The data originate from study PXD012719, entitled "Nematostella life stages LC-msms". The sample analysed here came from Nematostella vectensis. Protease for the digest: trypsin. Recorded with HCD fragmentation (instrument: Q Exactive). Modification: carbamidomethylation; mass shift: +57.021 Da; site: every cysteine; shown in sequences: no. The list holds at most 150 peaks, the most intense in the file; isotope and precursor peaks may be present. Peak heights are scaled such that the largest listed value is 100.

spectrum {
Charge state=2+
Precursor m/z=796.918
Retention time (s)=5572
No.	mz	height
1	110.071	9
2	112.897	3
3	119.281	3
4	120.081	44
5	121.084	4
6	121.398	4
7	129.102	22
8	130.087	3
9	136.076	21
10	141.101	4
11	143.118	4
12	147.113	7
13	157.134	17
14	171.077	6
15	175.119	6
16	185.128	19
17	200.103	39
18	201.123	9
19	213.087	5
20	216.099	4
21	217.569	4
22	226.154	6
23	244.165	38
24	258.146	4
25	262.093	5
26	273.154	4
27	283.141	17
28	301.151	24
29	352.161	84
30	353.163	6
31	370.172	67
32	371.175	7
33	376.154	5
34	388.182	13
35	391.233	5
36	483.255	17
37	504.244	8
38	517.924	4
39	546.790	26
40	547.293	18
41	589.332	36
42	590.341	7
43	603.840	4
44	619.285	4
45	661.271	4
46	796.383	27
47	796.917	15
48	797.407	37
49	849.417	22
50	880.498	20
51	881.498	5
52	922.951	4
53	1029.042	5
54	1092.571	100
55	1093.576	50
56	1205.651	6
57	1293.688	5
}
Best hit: (carb)-GVTSLPDYKPTFPK
Certainty: fairly high, 85%
Next best: another sequence or form - very low, 15%
PTMs: carbamylation on the N-terminus | Chemical formula: C74H113N17O22 | Monoisotopic mass: 1591.8246 Da | Bond coverage: 9 of 13 | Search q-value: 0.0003 | Organism: Nematostella vectensis | Neutral mass: 1591.821 Da | Order not fixed by the main ion series: G1-V2, P6-D7, Y8-K9, P10-T11
Ions assigned: 1092.571: y9, 370.172: b4-H2O, 1093.576: y9 isotope, 120.081: imm F, 200.103: b2, 244.165: y2, 589.332: y5, 546.790: y9^2+, 301.151: b3, 129.102: y1-H2O, 136.076: imm Y, 880.498: y7, 547.293: y9^2+ isotope, 283.141: b3-H2O, 483.255: b5-H2O, 796.917: precursor^2+, 388.182: b4, 201.123: int(VT), 504.244: int(PDYK), 147.113: y1, 371.175: b4-H2O isotope, 1205.651: y10, 226.154: y2-H2O, 881.498: y7 isotope, 213.087: int(PD), 391.233: y3, 273.154: a3, 121.084: imm F isotope, 130.087: y1-NH3